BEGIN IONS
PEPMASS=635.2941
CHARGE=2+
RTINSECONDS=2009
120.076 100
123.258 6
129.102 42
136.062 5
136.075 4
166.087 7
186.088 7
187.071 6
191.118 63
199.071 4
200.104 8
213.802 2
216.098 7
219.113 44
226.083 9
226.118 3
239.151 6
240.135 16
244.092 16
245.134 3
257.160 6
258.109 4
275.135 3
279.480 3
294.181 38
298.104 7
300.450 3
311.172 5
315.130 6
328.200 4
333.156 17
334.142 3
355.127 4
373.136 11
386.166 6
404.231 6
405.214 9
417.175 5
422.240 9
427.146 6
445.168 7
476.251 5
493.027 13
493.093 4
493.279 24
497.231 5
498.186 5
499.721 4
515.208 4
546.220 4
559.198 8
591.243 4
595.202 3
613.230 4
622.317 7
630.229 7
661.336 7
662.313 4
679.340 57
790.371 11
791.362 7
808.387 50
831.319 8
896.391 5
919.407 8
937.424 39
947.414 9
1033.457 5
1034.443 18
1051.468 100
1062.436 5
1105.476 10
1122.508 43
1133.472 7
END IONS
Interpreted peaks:
166.087	y1 +F
294.181	y2 +K
422.240	y3 +Q
493.279	y4 +A
622.317	y5 +E
679.340	y6 +G
808.387	y7 +E
937.424	y8 +E
1051.468	y9 +N
1122.508	y10 +A
219.113	b2 +FA
333.156	b3 +N
591.243	b5 +EE
404.231	y3-H2O
405.214	y3-NH3
476.251	y4-NH3
661.336	y6-H2O
662.313	y6-NH3
790.371	y7-H2O
791.362	y7-NH3
919.407	y8-H2O
1033.457	y9-H2O
1034.443	y9-NH3
1105.476	y10-NH3
445.168	b4-NH3
831.319	b8-NH3
191.118	a2
186.088	int. AN
187.071	int. EG
200.104	int. AQ
216.098	int. NE-CO
226.083	int. NE-H2O
244.092	int. NE
257.160	int. QK
258.109	int. GEA
315.130	int. ANE
328.200	int. AQK
355.127	int. NEE-H2O
373.136	int. NEE
386.166	int. GEAQ
Best hit: FANEEGEAQKF [0.99]
Mods: none | Calculated monoisotopic mass: 1268.5673 Da | Cleavages seen: 10 of 10 | Species: Homo sapiens | Residues whose order the peaks leave open: none

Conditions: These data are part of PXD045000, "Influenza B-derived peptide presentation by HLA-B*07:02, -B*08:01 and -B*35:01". The biological material was derived from Homo sapiens. Sample details: strain: C1R.B*35:01; material: B-lymphoblastoid cells; genotype: transfected with HLA-B*35:01; treatment: uninfected; extract: HLA class I peptides immunopurified with W6/32 antibody; fraction: pool 2. Undigested sample; no protease applied. The instrument used was Q Exactive.